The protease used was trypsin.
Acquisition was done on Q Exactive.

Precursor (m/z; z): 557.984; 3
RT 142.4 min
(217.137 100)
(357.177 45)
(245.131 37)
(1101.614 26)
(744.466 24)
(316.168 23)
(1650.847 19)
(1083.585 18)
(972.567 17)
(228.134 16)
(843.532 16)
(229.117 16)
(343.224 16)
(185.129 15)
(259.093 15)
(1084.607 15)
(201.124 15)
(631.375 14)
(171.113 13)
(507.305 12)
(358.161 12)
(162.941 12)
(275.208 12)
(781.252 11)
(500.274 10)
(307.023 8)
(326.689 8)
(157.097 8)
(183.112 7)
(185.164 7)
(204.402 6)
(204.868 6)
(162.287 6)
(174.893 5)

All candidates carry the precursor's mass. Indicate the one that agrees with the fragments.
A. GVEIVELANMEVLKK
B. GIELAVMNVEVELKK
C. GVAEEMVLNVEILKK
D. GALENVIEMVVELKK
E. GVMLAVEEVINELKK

E (GVMLAVEEVINELKK).

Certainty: 99%
Marked peaks: b2 157.097 | y2 275.208 | internal MLA 316.168 | internal INE 357.177 | internal VEE 358.161 | y5 631.375 | y6 744.466 | y7 843.532 | y8 972.567 | y9 1101.614